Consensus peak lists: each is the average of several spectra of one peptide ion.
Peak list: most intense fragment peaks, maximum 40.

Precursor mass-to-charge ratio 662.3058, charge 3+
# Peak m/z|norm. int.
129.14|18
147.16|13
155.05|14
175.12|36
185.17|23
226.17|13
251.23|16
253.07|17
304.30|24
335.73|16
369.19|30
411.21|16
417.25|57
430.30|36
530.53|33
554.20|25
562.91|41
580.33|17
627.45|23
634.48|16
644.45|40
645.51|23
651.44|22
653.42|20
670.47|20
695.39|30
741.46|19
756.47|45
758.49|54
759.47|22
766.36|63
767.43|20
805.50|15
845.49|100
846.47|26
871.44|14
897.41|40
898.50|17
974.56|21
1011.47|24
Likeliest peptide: LVDHDADMNESNNLLER (firm)
Formula: C80H129N25O32S; Monoisotopic mass: 1983.8956 Da; Intensity explained: 61%; Bonds covered: 12 of 16
Ion assignments: 175.12 -> y1; 185.17 -> a2; 304.30 -> y2; 417.25 -> y3; 530.53 -> y4; 580.33 -> b5; 627.45 -> y5-NH3; 644.45 -> y5; 651.44 -> b6; 741.46 -> y6-NH3; 758.49 -> y6; 759.47 -> y6 13C; 766.36 -> b7; 767.43 -> b7 13C; 845.49 -> y7; 846.47 -> y7 13C; 897.41 -> b8; 898.50 -> b8 13C; 974.56 -> y8; 1011.47 -> b9

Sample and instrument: The biological material was derived from Zea mays. Fragmentation was carried out by HCD. Fragment tolerance: 0.5 m/z.